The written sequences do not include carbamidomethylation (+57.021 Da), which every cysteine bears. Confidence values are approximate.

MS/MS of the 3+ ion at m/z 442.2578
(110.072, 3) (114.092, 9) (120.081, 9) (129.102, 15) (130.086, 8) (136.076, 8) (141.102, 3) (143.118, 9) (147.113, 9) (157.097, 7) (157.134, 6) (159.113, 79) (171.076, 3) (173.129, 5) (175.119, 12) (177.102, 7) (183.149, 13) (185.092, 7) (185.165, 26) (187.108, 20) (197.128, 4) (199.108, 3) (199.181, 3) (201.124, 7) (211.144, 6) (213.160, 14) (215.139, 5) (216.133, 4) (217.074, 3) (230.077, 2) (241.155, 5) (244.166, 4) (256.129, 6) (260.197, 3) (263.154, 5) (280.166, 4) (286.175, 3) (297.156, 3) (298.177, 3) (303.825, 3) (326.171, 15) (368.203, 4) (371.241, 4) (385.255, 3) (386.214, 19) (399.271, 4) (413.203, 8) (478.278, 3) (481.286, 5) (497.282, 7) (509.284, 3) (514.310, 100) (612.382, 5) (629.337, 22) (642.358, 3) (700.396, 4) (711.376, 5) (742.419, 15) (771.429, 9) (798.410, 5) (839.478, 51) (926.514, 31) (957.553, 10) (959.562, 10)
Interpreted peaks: y(1) +K = 147.113 | y(4) +PNR = 514.310 | y(5) +D = 629.337 | y(6) +L = 742.419 | y(7) +P = 839.478 | y(8) +S = 926.514 | b(2) +SV = 187.108 | b(3) +V = 286.175 | y(1)-H2O = 129.102 | y(1)-NH3 = 130.086 | y(4)-NH3 = 497.282 | a(2) = 159.113 | internal SP-CO = 157.097 | internal IS-CO = 173.129 | internal PL-CO = 183.149 | internal SP = 185.092 | internal VI-CO = 185.165 | internal IS = 201.124 | internal PL = 211.144 | internal VI = 213.160 | internal ISP-H2O = 280.166 | internal ISP = 298.177 | internal PLD = 326.171 | internal PNR = 368.203 | internal SPLD = 413.203
Candidate: SVVISPLDPNRK, 99%
Mods: none
Molecular formula: C58H101N17O18
Precursor mass error: +0.4 ppm
Order not fixed by the main ion series: S1-V2, P9-R11

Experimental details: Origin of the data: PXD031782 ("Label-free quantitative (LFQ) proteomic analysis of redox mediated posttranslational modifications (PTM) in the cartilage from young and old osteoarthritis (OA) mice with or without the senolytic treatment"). The analysed material came from Mus musculus. The sample: strain: C57BL/6; material: knee joint cartilage; health: osteoarthritis (anterior cruciate ligament transection). The protease here was trypsin. Instrument used: Q Exactive HF.